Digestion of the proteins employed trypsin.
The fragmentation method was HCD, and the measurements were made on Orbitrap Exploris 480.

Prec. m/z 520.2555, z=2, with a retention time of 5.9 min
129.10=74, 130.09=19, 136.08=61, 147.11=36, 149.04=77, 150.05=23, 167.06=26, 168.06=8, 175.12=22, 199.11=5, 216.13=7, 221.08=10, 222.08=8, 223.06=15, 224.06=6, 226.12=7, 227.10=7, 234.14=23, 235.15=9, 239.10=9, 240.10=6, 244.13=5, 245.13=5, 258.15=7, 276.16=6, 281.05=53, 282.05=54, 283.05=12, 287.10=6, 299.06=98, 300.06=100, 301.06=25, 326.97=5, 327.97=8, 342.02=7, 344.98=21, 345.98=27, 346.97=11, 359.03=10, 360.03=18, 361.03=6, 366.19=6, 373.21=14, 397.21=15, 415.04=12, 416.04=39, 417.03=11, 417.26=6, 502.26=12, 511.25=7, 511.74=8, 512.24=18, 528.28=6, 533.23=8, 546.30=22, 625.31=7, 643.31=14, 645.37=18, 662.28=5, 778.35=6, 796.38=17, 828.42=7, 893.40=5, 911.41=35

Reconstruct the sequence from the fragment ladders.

Charge 2+ and m/z 520.2555 put the neutral mass of the precursor at 1038.496 Da.

y series, C-terminal residue first, counted from water plus a proton (19.018):
y1 147.11: +128.09 = K
y2 234.14: +87.03 = S
y3 397.21: +163.07 = Y
y4 512.24: +115.03 = D
y5 625.31: +113.07 = L/I
y7 796.38: +171.07 = a mass that would fit G + N
y8 911.41: +115.03 = D
Delta mass, final y ion to intact peptide (MH+): 128.09 = K

b ladder, read from the N-terminal end, beginning with a proton (1.007):
b2 244.13: +243.12 = a mass that would fit D + K, or R + S
b(n) 528.28: +284.15 = a mass that would fit Q + R
b(n) 643.31: +115.03 = D
b(n) 893.40: +250.09 = a mass that would fit C + F, or S + Y
Gap between the last b ion and the whole peptide (MH+, less water): 128.09 = K

Combined: KD[171.07 Da]LDYSK. These steps give only the mass of each gap. L is written for L/I.

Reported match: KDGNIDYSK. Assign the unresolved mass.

GN weighs 171.064, for the gap of 171.07.
Calculated mass 1038.498 Da; observed 1038.496 Da.

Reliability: 99%
Assignments:
ion	m/z
y1-18	129.10
imm. Y	136.08
y1	147.11
y8	911.41
y2	234.14
y1-17	130.09
y4	512.24
y7	796.38
y3	397.21
b6	643.31
parent-17^2	511.74
a2	216.13
parent-18^2	511.25
y5	625.31
b2-17	227.10
b2-18	226.12
int(DGN)	287.10
b5	528.28
b2	244.13
b8	893.40